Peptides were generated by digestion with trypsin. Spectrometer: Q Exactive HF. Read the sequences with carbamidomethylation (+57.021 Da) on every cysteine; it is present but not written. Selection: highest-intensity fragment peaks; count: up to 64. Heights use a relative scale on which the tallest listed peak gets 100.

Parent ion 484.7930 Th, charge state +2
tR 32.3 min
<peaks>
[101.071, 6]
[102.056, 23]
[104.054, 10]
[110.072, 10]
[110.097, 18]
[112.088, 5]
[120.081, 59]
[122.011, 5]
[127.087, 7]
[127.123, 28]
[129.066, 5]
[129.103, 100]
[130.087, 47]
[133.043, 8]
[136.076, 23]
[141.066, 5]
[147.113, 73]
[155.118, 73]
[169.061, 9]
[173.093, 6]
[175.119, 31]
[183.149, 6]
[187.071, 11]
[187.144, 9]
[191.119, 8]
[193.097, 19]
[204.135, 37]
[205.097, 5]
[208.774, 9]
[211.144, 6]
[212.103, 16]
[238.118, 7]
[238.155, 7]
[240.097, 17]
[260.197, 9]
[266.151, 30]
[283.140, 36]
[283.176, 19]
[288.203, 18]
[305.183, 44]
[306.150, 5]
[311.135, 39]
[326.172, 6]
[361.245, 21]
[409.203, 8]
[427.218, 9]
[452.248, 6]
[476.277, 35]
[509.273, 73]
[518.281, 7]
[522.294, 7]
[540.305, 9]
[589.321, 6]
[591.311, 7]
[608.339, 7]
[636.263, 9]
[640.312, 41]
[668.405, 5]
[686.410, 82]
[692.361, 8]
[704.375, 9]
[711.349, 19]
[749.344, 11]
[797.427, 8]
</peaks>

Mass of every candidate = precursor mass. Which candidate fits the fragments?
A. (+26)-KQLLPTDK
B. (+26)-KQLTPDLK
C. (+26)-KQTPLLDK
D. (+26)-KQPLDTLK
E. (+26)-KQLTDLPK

Best fit: D

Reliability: 0.90
Annotation: Imm-Q = 101.071; a1 = 127.123; y1-H2O = 129.103; y1-NH3 = 130.087; y1 = 147.113; b1 = 155.118; b4-H2O^2 = 238.155; y2 = 260.197; b2-NH3 = 266.151; b2 = 283.176; int PLD = 326.172; y3 = 361.245; int PLDT = 427.218; y4 = 476.277; int PLDTL = 540.305; b5-NH3 = 591.311; b5 = 608.339; y6-H2O = 668.405; y6 = 686.410; b6-NH3 = 692.361